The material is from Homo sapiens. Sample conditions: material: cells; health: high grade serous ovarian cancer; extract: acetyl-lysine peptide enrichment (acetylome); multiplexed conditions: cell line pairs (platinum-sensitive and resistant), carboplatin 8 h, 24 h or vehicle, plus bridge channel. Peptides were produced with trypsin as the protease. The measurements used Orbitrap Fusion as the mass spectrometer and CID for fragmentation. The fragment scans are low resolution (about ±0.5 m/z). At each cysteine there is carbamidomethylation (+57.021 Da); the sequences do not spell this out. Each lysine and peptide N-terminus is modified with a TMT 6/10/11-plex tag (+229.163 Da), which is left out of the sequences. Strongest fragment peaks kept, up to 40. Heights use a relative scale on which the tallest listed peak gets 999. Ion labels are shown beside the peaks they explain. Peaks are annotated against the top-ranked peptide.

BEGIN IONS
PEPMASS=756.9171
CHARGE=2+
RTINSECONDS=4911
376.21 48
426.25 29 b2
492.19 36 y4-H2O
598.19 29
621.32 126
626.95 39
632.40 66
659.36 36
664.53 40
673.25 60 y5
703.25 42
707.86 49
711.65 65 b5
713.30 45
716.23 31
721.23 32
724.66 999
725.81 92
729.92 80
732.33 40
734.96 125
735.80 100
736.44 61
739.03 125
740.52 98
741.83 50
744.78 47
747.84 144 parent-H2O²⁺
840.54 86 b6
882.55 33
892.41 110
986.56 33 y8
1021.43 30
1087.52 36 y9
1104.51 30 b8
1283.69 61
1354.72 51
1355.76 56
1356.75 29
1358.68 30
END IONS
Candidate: PVTALEYTFSR 90%
Modified residues: only the fixed ones
Monoisotopic mass: 1511.8187 Da
Precursor mass error: +0.6 ppm
Intensity explained: 16%
Cleavages seen: 5 of 10
Observed mass: 1511.820 Da